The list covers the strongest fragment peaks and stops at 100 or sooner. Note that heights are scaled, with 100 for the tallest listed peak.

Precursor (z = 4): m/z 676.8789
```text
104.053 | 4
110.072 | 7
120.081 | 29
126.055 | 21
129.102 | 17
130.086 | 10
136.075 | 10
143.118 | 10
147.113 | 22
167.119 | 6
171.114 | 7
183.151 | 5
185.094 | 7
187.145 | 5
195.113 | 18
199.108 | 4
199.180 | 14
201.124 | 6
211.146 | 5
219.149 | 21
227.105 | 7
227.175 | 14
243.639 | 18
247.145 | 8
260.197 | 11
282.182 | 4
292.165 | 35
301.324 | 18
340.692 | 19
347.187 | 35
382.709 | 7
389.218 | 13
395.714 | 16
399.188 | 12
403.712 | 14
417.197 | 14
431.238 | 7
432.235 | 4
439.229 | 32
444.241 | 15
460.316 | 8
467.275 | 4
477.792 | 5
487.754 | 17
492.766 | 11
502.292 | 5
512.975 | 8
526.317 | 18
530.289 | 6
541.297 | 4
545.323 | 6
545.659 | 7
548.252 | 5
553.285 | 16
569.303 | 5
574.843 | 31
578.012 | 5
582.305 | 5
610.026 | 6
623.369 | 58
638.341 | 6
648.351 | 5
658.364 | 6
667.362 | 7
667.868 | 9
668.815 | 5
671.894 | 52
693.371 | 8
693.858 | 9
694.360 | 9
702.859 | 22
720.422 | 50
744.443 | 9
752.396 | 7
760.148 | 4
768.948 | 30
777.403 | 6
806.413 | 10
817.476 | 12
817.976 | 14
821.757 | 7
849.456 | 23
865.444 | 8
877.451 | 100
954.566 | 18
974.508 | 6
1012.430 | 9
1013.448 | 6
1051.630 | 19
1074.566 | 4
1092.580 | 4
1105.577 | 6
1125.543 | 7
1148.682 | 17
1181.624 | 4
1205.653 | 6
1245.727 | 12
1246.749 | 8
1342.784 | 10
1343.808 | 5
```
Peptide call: (ac)-AAPEPARAAPPPPPPPPPPLGADRVVK
Certainty: 99%
Mods: acetylation on the N-terminus | Molecular formula: C125H198N34O33 | Precursor mass error: +0.2 ppm | Backbone bonds with an ion: 14 of 26 | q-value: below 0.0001 | Protein: Serine/threonine-protein phosphatase 2B catalytic subunit beta isoform (Ppp3cb, P48453) | Position in protein: 2-28 | Organism: Mus musculus | Precursor neutral mass: 2703.486 Da
Ion assignments: 129.102 is y1-18; 130.086 is y1-17; 143.118 is internal LG-28; 147.113 is y1; 167.119 is internal PP-28; 171.114 is internal LG; 183.151 is internal PL-28; 185.094 is b2; 195.113 is internal PP; 199.108 is internal PE-28; 211.146 is internal PL; 227.105 is internal PE; 292.165 is internal PPP; 389.218 is internal PPPP; 403.712 is b8^2; 439.229 is b9^2; 467.275 is internal PARAA; 477.792 is y9^2; 487.754 is b10^2; 512.975 is y15^3; 526.317 is y10^2; 545.323 is y16^3; 545.659 is y16^3 iso1; 574.843 is y11^2; 610.026 is y18^3; 623.369 is y12^2; 671.894 is y13^2; 720.422 is y14^2; 744.443 is y7; 768.948 is y15^2; 806.413 is b8; 817.476 is y16^2; 817.976 is y16^2 iso1; 849.456 is a9; 877.451 is b9; 954.566 is y9; 974.508 is b10; 1051.630 is y10; 1148.682 is y11; 1245.727 is y12; 1342.784 is y13

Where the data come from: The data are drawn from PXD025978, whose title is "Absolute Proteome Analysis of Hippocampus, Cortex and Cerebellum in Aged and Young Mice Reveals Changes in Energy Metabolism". Material from Mus musculus was analysed. Sample conditions: strain: C57BL/10J; extract: SDS lysate, MED FASP LysC and trypsin digest. Digestion enzyme: trypsin. MS2 spectra: HCD, acquired on Q Exactive HF.